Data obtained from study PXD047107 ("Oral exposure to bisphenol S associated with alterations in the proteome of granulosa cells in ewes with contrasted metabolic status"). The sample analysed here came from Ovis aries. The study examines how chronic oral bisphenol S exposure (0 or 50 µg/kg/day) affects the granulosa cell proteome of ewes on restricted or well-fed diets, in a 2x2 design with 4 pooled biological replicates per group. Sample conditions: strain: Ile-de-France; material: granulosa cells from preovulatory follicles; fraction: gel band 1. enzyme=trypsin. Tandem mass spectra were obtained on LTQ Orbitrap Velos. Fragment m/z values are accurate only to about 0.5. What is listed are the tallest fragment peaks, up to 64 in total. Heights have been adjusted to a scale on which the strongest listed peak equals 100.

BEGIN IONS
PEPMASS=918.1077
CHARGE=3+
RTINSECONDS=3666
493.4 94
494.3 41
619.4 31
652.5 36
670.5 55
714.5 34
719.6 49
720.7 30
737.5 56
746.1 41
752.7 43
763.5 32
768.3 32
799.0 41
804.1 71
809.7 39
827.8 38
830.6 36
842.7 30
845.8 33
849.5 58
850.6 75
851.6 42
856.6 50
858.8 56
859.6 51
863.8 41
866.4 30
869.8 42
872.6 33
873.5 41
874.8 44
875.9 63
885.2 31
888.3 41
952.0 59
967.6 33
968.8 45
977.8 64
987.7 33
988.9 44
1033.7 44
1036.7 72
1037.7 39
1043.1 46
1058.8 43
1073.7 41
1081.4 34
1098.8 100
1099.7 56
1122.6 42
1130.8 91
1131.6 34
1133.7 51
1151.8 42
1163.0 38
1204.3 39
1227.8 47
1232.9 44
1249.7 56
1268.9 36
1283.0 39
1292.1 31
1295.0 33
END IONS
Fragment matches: y_4 (493.4); y_6 (737.5); y_7 (850.6); y_9 (1036.7); y_10 (1151.8); y_13++ (752.7); y_16++ (977.8); y_18++ (1098.8); y_19++ (1163.0); b_6 (670.5); b_10 (1249.7); b_16++ (952.0); b_19++ (1130.8); b_20++ (1204.3); y_4 iso1 (494.3); y_7 iso1 (851.6); y_9 iso1 (1037.7)
Putative IDs: {"AVEEKIEWLESHQDADIEDFKAK with a sodium ion in place of a proton (+21.982 Da) (unlocalised)": "high"}
Protein: Endoplasmic reticulum chaperone BIP (JEQ12_013547, A0A6P3EAN0)
Species: Ovis aries
Measured neutral mass: 2751.301 Da